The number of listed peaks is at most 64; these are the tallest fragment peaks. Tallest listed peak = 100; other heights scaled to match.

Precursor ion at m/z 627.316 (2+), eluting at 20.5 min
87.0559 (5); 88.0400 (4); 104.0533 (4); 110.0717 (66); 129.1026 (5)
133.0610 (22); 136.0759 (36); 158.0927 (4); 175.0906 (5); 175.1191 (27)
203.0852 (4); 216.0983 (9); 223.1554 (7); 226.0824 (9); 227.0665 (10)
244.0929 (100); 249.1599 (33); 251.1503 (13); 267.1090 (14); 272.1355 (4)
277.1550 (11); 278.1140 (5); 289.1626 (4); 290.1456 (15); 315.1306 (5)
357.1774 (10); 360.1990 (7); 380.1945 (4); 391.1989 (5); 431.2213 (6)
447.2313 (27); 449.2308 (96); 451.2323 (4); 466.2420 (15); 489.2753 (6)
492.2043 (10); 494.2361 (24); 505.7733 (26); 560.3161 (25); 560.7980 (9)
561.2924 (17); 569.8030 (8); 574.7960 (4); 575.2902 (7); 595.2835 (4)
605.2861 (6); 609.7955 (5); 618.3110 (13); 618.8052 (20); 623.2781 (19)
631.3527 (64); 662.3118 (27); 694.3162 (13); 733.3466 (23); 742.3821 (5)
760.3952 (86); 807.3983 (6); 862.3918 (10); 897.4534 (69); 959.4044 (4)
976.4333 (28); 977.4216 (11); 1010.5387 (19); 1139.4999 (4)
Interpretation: DQLHEALSANR - 0.99
PTMs: none; Formula: C51H84N18O19; Theoretical neutral mass: 1252.6160 Da; Bond coverage: 10 of 10; Species: Photorhabdus laumondii; Neutral mass: 1252.617 Da
Ion assignments: [(87.0559, "imm. N"), (88.0400, "a1+"), (110.0717, "imm. H"), (158.0927, "y1-NH3+"), (175.1191, "y1+"), (216.0983, "a2+"), (223.1554, "int(LH-CO)"), (226.0824, "b2-H2O+"), (227.0665, "b2-NH3+"), (244.0929, "b2+"), (251.1503, "int(LH)"), (267.1090, "int(HE)"), (272.1355, "y2-NH3+"), (289.1626, "y2+"), (357.1774, "b3+"), (360.1990, "y3+"), (380.1945, "int(LHE)"), (447.2313, "y4+"), (449.2308, "y8++"), (451.2323, "int(LHEA)"), (466.2420, "a4+"), (494.2361, "b4+"), (505.7733, "y9++"), (560.3161, "y5+"), (560.7980, "y10-H2O++"), (561.2924, "y10-NH3++"), (569.8030, "y10++"), (595.2835, "a5+"), (618.3110, "parent-H2O++"), (618.8052, "parent-NH3++"), (623.2781, "b5+"), (631.3527, "y6+"), (694.3162, "b6+"), (742.3821, "y7-H2O+"), (760.3952, "y7+"), (807.3983, "b7+"), (897.4534, "y8+"), (1010.5387, "y9+")]

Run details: Sample from Photorhabdus laumondii. Digested with trypsin. Which instrument? Q Exactive.